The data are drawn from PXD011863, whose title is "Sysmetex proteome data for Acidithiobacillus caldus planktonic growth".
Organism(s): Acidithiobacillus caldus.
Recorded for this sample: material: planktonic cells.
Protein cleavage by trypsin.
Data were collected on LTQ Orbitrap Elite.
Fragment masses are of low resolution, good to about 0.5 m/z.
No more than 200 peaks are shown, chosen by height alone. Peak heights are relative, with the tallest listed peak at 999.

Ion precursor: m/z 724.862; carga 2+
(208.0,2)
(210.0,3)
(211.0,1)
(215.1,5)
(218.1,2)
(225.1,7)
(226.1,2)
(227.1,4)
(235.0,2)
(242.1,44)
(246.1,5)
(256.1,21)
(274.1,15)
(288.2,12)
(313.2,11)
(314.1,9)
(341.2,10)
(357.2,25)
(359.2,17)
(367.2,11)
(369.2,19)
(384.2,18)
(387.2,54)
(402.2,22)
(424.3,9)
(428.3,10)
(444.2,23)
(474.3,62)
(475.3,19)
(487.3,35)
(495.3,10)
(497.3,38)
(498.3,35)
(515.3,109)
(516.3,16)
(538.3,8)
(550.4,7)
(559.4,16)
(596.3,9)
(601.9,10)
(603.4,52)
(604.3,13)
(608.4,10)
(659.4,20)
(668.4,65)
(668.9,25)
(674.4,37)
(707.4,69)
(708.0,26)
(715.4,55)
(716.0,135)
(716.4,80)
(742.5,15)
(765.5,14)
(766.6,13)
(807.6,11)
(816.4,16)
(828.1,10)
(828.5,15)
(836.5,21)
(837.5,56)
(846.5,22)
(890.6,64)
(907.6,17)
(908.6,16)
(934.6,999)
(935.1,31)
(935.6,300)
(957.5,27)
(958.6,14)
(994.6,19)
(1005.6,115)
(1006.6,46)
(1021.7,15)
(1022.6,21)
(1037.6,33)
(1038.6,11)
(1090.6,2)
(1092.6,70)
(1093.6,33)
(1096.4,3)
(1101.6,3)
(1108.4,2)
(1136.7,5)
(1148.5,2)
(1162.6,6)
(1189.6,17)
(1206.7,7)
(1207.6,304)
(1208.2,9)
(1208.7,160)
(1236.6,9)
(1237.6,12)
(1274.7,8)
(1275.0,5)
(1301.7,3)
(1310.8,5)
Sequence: IQDSAPYAEWLR - 99%
Modifications: none | Elemental formula: C66H97N17O20 | Calculated monoisotopic mass: 1447.7096 Da | Share of listed intensity explained: 61% | Cleavages seen: 9 of 11 | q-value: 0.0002 | Protein: Glutamate synthase large subunit (BAE27_14585, A0A1E7YJ78) | Location: 415-426 | Species: Acidithiobacillus caldus | Residues the ladder does not order: W10-R12
Peak identities: 242.1 (b2), 357.2 (b3), 444.2 (b4), 474.3 (y3), 475.3 (y3 isotope), 487.3 (a5), 497.3 (b5-H2O), 515.3 (b5), 516.3 (b5 isotope), 603.4 (y4), 604.3 (y4 isotope), 659.4 (y11-H2O^2+), 668.4 (y11^2+), 674.4 (y5), 716.0 (p-H2O^2+), 837.5 (y6), 846.5 (b8), 934.6 (y7), 957.5 (b9-H2O), 958.6 (b9-H2O isotope), 1005.6 (y8), 1006.6 (y8 isotope), 1092.6 (y9), 1093.6 (y9 isotope), 1207.6 (y10)